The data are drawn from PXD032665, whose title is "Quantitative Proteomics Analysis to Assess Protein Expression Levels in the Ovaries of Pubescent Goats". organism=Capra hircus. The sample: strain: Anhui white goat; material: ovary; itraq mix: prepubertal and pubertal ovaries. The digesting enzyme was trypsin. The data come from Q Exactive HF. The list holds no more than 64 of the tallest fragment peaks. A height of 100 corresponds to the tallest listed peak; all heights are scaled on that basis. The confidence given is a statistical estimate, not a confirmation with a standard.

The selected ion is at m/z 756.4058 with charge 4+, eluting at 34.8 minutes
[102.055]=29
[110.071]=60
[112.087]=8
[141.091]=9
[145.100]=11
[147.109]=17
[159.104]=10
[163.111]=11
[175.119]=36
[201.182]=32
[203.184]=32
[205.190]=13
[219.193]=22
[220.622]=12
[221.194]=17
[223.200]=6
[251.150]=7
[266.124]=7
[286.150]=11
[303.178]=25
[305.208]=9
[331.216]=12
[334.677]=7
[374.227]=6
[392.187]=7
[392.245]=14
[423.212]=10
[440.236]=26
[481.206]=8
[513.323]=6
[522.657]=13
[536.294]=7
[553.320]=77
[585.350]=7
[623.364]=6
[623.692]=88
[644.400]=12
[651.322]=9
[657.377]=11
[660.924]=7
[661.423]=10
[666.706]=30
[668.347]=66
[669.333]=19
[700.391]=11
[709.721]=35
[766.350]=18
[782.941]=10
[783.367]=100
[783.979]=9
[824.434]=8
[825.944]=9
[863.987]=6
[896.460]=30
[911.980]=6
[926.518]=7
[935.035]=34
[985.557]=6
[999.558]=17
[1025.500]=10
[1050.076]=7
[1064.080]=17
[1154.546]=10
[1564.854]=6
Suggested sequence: (itraq8)-SIRPFK(itraq8)VETSDEEIN(deam)DLHQR (99%)
PTMs: an iTRAQ 8-plex tag on the N-terminus, an iTRAQ 8-plex tag on K6 and deamidation on N15 | Calculated mass: 3021.5981 Da | Precursor mass error: -1.3 ppm | Bond coverage: 13 of 19 | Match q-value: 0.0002 | Neutral mass: 3021.594 Da
Annotated peaks:
  175.119 y1
  303.178 y2
  440.236 y3
  220.622 y3 2+
  553.320 y4
  668.347 y5
  334.677 y5 2+
  783.367 y6
  392.187 y6 2+
  896.460 y7
  1025.500 y8
  1154.546 y9
  392.245 b1
  661.423 b3
  331.216 b3 2+
  522.657 b8 3+
  585.350 b10 3+
  935.035 b11 2+
  623.692 b11 3+
  999.558 b12 2+
  666.706 b12 3+
  1064.080 b13 2+
  709.721 b13 3+
  286.150 y2-NH3
  423.212 y3-NH3
  536.294 y4-NH3
  651.322 y5-NH3
  766.350 y6-NH3
  644.400 b3-NH3
  926.518 b11-NH3 2+
  251.150 int LH
  266.124 int HQ
  481.206 int N(deam)DLH
  102.055 E immonium
  110.071 H immonium
  112.087 R-NH3 immonium